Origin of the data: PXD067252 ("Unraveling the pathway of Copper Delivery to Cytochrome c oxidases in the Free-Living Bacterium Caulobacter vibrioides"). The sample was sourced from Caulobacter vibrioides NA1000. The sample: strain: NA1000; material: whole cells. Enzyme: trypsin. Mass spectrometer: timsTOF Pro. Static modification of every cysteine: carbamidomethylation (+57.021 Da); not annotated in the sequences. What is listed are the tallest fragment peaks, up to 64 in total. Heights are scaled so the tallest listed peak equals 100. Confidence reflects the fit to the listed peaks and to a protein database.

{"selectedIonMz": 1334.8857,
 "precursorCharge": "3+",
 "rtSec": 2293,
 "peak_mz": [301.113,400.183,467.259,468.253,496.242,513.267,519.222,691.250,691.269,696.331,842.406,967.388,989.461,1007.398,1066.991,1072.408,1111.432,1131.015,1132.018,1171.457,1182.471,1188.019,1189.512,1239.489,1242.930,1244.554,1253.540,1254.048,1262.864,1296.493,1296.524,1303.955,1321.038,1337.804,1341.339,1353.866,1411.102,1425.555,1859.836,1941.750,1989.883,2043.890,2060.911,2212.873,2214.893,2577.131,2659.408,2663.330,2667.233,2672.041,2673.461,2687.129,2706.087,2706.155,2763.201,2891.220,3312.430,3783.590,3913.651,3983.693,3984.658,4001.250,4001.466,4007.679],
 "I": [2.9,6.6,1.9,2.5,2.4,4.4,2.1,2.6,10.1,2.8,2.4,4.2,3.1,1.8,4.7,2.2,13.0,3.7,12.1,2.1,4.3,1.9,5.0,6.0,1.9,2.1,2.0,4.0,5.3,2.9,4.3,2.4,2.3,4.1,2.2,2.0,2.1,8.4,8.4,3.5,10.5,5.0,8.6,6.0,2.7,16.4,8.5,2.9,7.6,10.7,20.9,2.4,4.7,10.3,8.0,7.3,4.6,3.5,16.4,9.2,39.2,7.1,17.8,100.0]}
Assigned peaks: 519.222 y4+, 691.269 y6+, 967.388 y8+, 1111.432 y10+, 1182.471 y11+, 1239.489 y12+, 1296.524 y13+, 1425.555 y14+, 1941.750 y19+, 2212.873 y22+, 1171.457 y23++, 301.113 b3+, 400.183 b4+, 513.267 b5+, 842.406 b8+, 989.461 b9+, 1989.883 b18+, 2060.911 b19+, 1188.019 b22++, 1253.540 b23++, 2577.131 b24+, 2706.155 b25+, 2763.201 b26+, 2891.220 b28+, 3783.590 b36+, 496.242 b5-NH3+, 696.331 b7-H2O+, 2043.890 b19-NH3+, 1244.554 b23-H2O++, 1254.048 b23++ isotope
Best candidate: GENVINSQFEEDRAAEAEAAQDMAEGGAGSFEGDHYEA with an M+1 precursor (confidence 45%); else GENVINSQFEEDRAAEAEAAQ(deam)DMAEGGAGSFEGDHYEA (confidence 40%)
Taxon: Caulobacter vibrioides